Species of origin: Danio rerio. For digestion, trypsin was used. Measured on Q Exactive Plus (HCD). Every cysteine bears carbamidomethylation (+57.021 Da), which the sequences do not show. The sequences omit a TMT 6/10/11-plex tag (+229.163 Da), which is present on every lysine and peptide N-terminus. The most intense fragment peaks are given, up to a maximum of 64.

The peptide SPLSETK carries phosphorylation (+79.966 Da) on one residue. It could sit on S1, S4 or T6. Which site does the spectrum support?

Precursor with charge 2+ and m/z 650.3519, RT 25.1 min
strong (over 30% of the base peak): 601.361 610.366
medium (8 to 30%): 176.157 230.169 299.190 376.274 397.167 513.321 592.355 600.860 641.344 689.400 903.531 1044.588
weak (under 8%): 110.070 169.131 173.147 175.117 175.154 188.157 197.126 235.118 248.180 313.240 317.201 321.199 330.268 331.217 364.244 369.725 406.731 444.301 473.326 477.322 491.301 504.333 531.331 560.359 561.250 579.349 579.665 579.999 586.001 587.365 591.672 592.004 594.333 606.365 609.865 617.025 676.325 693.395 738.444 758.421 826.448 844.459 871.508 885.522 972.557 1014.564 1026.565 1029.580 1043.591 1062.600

Judged by b1 at 397.167, y4 at 693.395 and y6 at 903.531, the fit is to S1 and not to S4. S1 fits b1 at 397.167, y4 at 693.395 and y6 at 903.531; the alternative, T6, fails to. The site of modification is S1; the peptide is S[Phospho]PLSETK.

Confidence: 0.90
Could also be: TLS[Phospho]PTDK - 0.05
Fragment ions (best match): 601.361 = prec-H3PO4(2+), 230.169 = cleaved tag, 376.274 = y1, 903.531 = y6, 397.167 = b1, 641.344 = prec-H2O(2+), 693.395 = y4, 826.448 = b6-H3PO4, 477.322 = y2, 606.365 = y3, 676.325 = b4-H2O, 885.522 = y6-H2O